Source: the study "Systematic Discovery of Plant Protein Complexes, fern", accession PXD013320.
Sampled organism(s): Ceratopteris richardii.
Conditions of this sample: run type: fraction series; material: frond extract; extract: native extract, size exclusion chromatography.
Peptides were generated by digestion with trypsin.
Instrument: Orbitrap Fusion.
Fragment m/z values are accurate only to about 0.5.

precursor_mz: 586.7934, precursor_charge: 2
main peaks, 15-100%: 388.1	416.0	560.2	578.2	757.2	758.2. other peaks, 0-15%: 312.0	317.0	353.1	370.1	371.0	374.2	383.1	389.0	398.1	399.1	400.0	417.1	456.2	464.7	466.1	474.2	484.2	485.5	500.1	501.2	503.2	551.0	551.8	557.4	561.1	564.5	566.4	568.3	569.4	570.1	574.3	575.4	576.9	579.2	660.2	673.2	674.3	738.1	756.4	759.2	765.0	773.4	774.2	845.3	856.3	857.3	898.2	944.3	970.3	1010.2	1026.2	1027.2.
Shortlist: {"SDNVPGEDIVK": "high"}
Modified residues: none | Elemental formula: C49H81N13O20 | Calculated mass: 1171.5721 Da | Precursor error: +0.1 ppm | Intensity explained: 54% | Cleavages seen: 4 of 10 | Precursor neutral mass: 1171.572 Da
Assignments: b(3) 317.0; a(4) 388.1; b(4)-H2O 398.1; b(4)-NH3 399.1; b(4)-NH3 isotope 400.0; b(4) 416.0; b(4) isotope 417.1; b(6) 570.1; y(6) 660.2; y(7) 757.2; y(7) isotope 758.2; y(8) 856.3; y(8) isotope 857.3